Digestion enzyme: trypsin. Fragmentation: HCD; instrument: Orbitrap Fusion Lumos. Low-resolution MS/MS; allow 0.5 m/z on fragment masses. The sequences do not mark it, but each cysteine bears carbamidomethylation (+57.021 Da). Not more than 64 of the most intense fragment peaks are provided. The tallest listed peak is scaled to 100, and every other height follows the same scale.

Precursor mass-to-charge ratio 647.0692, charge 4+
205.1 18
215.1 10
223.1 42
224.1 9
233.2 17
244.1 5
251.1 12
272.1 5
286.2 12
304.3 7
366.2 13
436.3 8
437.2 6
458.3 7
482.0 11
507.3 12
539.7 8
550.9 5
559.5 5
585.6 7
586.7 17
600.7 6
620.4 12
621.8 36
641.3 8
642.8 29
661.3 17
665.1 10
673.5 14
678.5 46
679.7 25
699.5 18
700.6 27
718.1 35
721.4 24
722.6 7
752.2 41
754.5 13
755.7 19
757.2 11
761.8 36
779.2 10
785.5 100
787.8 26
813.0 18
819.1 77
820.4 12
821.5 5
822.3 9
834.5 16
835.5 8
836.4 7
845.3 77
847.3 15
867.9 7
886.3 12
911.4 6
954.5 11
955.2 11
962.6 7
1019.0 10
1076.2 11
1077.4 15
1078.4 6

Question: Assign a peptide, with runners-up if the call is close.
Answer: {"MTAMDGASKNAGEMIDKLTLAFNR": "99%"}

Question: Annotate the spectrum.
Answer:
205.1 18 a2
215.1 10 b2-H2O
223.1 42 unknown
224.1 9 unknown
233.2 17 b2
244.1 5 unknown
251.1 12 unknown
272.1 5 y2-NH3
286.2 12 b3-H2O
304.3 7 unknown
366.2 13 unknown
436.3 8 y3
437.2 6 unknown
458.3 7 unknown
482.0 11 y8^2+
507.3 12 y4
539.7 8 unknown
550.9 5 unknown
559.5 5 unknown
585.6 7 unknown
586.7 17 unknown
600.7 6 unknown
620.4 12 y5
621.8 36 unknown
641.3 8 unknown
642.8 29 precursor-H2O^4+
661.3 17 y11^2+ or b7-NH3
665.1 10 unknown
673.5 14 unknown
678.5 46 unknown
679.7 25 unknown
699.5 18 unknown
700.6 27 unknown
718.1 35 y20^3+
721.4 24 y6
722.6 7 y6 isotope
752.2 41 unknown
754.5 13 y13^2+
755.7 19 unknown
757.2 11 unknown
761.8 36 y21^3+
779.2 10 unknown
785.5 100 y22^3+
787.8 26 unknown
813.0 18 unknown
819.1 77 y23^3+
820.4 12 unknown
821.5 5 unknown
822.3 9 unknown
834.5 16 y7
835.5 8 y7 isotope
836.4 7 unknown
845.3 77 unknown
847.3 15 y15^2+
867.9 7 unknown
886.3 12 unknown
911.4 6 unknown
954.5 11 y17^2+
955.2 11 unknown
962.6 7 y8
1019.0 10 y19^2+
1076.2 11 y20^2+
1077.4 15 unknown
1078.4 6 unknown

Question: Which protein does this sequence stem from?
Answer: F-ATPase gamma subunit (CELE_Y69A2AR.18, Q95XJ0), residues 256 to 279.